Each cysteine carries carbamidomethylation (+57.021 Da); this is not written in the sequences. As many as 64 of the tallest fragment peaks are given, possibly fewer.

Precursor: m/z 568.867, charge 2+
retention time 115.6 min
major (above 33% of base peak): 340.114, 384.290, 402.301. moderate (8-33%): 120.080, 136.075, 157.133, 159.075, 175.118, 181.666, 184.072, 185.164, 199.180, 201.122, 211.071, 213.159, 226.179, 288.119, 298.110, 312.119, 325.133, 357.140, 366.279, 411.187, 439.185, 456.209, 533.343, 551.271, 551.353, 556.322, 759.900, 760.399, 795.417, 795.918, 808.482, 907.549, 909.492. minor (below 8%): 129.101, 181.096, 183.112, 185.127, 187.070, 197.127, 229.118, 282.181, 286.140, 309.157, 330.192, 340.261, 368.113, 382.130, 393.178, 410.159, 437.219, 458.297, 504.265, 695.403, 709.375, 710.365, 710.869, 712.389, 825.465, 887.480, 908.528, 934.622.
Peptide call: VLVIRPGQVR [0.90]
Bond coverage: 3 of 9; Precursor neutral mass: 1135.719 Da; Order taken from the database: V1-L2, V3-R5, P6-V9
Annotation: 175.118 y1, 185.164 a2, 213.159 b2, 556.322 y5, 695.403 y6-NH3, 808.482 y7-NH3, 907.549 y8-NH3

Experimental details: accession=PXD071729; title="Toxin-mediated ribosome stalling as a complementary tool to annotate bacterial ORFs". The sample was prepared from Mycobacterium tuberculosis H37Rv. Peptides were generated by digestion with trypsin. Data were collected on Orbitrap Eclipse.